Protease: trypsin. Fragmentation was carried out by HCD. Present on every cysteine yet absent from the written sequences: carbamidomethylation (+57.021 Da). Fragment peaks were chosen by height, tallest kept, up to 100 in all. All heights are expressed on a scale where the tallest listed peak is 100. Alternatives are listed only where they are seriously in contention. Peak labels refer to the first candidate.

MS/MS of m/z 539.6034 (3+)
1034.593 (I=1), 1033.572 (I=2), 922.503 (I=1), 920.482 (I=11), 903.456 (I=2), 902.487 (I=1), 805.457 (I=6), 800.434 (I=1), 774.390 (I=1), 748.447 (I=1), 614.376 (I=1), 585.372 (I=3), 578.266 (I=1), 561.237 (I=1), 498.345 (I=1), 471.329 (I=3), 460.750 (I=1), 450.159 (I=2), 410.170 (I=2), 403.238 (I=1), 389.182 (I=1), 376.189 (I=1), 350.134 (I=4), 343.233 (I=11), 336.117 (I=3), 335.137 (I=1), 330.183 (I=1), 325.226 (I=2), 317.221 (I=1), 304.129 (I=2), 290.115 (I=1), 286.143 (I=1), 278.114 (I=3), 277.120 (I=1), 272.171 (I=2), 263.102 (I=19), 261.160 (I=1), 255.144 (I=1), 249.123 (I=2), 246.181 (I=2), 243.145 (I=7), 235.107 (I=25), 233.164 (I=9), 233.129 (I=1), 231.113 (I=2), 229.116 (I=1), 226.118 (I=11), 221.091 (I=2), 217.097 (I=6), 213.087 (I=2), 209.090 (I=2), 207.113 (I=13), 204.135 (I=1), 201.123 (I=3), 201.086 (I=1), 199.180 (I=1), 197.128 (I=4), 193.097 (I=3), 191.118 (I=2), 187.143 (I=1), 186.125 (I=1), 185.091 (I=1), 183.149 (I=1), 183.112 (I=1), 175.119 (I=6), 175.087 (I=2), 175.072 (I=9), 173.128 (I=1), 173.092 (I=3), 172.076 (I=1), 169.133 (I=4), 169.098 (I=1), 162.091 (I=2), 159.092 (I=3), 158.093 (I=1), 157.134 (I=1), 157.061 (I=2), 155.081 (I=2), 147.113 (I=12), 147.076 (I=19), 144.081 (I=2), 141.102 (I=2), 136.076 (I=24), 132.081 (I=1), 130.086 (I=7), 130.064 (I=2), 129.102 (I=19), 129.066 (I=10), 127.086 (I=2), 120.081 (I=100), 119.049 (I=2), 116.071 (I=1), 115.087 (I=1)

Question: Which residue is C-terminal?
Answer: K, that is, lysine.

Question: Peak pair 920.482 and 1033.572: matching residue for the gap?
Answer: Difference 113.090, in line with leucine or isoleucine (L/I) (residue mass 113.084).

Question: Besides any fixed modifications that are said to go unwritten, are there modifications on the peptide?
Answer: No.

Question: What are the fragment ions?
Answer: 147.113 is y1 +K, 246.181 is y2 +V, 343.233 is y3 +P, 471.329 is y4 +K, 585.372 is y5 +N, 805.457 is y7 +GY, 403.238 is y7 2+, 920.482 is y8 +D, 460.750 is y8 2+, 1033.572 is y9 +I, 175.072 is b2 +SS, 129.102 is y1-H2O, 130.086 is y1-NH3, 325.226 is y3-H2O, 903.456 is y8-NH3, 157.061 is b2-H2O, 304.129 is b3-H2O, 147.076 is a2, 169.133 is internal-PV-CO, 193.097 is internal-GY-CO, 197.128 is internal-PV, 201.123 is internal-ID-CO, 207.113 is internal-SF-CO, 217.097 is internal-SF-H2O, 221.091 is internal-GY, 229.116 is internal-ID, 233.164 is internal-FI-CO, 235.107 is internal-SF, 243.145 is internal-NK, 261.160 is internal-FI, 263.102 is internal-FD, 278.114 is internal-YN, 335.137 is internal-GYN, 336.117 is internal-DGY, 350.134 is internal-SFD, 376.189 is internal-DFI, 410.170 is internal-FDF, 450.159 is internal-DGYN, 120.081 is imm F, 136.076 is imm Y

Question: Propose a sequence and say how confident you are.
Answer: SSFDFIDGYNKPVK, probability 0.99

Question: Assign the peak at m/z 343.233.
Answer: Assignment for m/z 343.233: y3, i.e. the last 3 residues (PVK), charge 1+.

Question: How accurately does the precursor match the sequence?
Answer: The theoretical m/z is 539.6034, which gives an error of +0.1 ppm.

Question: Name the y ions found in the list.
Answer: y1, y2, y3, y4, y5, y7, y8 and y9.